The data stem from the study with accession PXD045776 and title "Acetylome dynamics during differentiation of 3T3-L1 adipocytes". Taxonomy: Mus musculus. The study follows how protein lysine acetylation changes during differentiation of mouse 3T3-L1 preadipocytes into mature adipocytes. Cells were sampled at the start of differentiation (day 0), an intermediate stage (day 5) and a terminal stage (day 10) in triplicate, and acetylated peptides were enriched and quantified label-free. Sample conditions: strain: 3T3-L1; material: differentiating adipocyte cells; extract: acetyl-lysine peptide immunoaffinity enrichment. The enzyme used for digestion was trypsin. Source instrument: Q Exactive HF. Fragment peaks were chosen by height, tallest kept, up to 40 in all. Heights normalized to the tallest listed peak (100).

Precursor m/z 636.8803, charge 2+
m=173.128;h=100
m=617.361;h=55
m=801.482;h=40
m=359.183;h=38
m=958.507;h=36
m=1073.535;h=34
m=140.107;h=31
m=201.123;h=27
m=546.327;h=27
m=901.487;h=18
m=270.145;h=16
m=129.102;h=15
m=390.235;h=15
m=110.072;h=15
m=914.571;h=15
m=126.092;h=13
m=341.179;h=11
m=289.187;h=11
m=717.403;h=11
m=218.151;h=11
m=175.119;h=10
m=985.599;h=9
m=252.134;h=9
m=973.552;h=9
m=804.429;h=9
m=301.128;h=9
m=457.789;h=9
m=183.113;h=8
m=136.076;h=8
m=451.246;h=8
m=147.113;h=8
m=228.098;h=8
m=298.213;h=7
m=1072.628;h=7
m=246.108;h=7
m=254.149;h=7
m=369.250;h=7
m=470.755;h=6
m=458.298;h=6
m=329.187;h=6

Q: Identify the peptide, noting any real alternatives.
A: LSSALK[Propionyl]AGVTAAK (highly likely, 90%)

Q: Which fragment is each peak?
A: {"y1": 147.113, "y2": 218.151, "y3": 289.187, "y4": 390.235, "y6": 546.327, "y7": 617.361, "y8": 801.482, "y9": 914.571, "y9++": 457.789, "y10": 985.599, "y11": 1072.628, "b2": 201.123, "y1-H2O": 129.102, "b2-H2O": 183.113, "b3-H2O": 270.145, "b4-H2O": 341.179, "a2": 173.128, "internal-SSA-H2O": 228.098, "internal-SSA": 246.108, "internal-LK[Propionyl]": 298.213, "internal-ALK[Propionyl]": 369.250}

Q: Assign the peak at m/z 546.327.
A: The ion y6 gives the peak at m/z 546.327; it corresponds to the last 6 residues (GVTAAK), charge 1+.

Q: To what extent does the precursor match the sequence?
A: The theoretical value, m/z 636.8797, yields a relative error of +0.9 ppm.

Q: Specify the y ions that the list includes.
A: y1, y2, y3, y4, y6, y7, y8, y9, y10 and y11.